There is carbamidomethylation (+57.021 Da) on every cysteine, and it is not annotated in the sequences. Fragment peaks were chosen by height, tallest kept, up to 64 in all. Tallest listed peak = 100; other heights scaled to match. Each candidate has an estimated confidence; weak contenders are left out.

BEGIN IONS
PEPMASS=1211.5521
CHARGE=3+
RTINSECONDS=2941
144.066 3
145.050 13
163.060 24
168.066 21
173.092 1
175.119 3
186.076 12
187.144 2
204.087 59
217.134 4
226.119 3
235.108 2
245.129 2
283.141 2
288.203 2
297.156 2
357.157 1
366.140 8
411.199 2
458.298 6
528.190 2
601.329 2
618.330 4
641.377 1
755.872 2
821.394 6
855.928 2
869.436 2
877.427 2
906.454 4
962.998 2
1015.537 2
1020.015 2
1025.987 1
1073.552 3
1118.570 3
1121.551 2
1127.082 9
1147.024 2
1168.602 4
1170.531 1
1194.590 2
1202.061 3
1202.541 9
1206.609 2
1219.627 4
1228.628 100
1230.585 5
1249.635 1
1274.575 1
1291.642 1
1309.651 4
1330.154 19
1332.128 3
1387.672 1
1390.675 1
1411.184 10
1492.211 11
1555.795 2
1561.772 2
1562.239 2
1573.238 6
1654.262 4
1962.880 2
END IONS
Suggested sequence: TLN[Glycan:HexNAc2Hex6]LTSLSIAFGVDEETMRR with an M+1 precursor
Chance of being right: 90%
Modifications: an N-glycan of composition HexNAc2Hex6 on N3
Formula: C148H247N29O73S
Matched intensity: 67%
Residues whose order the peaks leave open: T1-L2, S6-L7, S8-D14, E15-R19
Interpreted peaks: 144.066 is HexNAc fragment oxonium | 168.066 is HexNAc-2H2O oxonium | 175.119 is y_1 | 186.076 is HexNAc-H2O oxonium | 187.144 is a_2 | 204.087 is HexNAc oxonium | 366.140 is HexHexNAc oxonium | 411.199 is y_6++ | 528.190 is Hex2HexNAc oxonium | 755.872 is y_13++ | 821.394 is y_6 | 855.928 is y_15++ | 906.454 is y_16++ | 962.998 is y_17++ | 1020.015 is y_18++ | 1127.082 is Y0++ | 1228.628 is Y1++ | 1330.154 is Y2++ | 1411.184 is Y3++ | 1492.211 is Y4++ | 1573.238 is Y5++

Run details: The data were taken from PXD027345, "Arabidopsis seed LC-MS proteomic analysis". Organism: Arabidopsis thaliana. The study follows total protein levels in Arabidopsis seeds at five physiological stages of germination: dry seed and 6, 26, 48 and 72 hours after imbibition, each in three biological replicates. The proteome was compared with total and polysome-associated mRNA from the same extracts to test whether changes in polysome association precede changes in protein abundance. Experimental condition: strain: Columbia-0; material: germinating seeds; genotype: wild type; extract: total protein, chloroform/methanol precipitation, tryptic digest. The peptides result from digestion with trypsin. Instrument: Q Exactive HF (fragmentation by HCD).